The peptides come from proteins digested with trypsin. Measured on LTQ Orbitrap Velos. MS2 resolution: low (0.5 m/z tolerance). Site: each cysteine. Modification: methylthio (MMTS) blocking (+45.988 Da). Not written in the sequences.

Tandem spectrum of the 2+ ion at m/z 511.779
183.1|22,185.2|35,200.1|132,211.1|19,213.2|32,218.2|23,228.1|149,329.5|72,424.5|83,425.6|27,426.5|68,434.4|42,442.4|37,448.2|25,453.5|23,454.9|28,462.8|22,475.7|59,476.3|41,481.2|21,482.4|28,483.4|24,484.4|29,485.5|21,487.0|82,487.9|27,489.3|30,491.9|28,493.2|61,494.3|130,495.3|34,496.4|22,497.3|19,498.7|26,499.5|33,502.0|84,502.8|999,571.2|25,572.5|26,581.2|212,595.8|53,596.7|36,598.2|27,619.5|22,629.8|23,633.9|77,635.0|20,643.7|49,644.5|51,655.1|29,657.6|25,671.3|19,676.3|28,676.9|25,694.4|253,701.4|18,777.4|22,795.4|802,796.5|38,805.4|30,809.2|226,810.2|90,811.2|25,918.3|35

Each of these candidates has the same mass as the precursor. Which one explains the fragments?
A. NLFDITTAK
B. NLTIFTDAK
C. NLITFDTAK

Option B, NLTIFTDAK. Matched b and y ions: 6 for A, 10 for B and 8 for C.

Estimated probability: 99%
Assignments:
| m/z | ion |
|---|---|
| 218.2 | y2 |
| 581.2 | y5 |
| 694.4 | y6 |
| 795.4 | y7 |
| 228.1 | b2 |
| 442.4 | b4 |
| 805.4 | b7 |
| 676.3 | y6-18 |
| 211.1 | b2-17 |
| 424.5 | b4-18 |
| 200.1 | a2 or y2-18 |
| 502.8 | precursor-18^2 |
| 425.6 | b4-18 13C |
| 796.5 | y7 13C |